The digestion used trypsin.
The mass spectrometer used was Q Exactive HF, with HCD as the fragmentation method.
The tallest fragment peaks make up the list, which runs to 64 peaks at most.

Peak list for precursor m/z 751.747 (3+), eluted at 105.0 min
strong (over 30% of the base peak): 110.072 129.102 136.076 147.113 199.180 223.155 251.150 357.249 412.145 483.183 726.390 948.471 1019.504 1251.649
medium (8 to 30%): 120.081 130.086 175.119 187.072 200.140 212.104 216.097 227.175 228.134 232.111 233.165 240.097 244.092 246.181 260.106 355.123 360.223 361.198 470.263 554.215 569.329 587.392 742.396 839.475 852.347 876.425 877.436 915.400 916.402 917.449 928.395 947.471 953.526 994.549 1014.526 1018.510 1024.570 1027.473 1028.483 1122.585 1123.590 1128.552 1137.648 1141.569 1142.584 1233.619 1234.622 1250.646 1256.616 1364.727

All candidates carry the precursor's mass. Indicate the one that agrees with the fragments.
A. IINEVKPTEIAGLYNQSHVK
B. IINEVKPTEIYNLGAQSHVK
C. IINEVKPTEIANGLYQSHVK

B fits best. b and y ions matched: 7 for A, 10 for B and 7 for C.

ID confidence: 0.99
Interpreted peaks: 110.072: Imm-H; 129.102: y1-H2O; 130.086: y1-NH3; 136.076: Imm-Y; 147.113: y1; 199.180: a2; 227.175: b2; 246.181: y2; 470.263: b4; 569.329: b5; 726.390: y7; 839.475: y8; 953.526: y9; 1024.570: b9; 1137.648: b10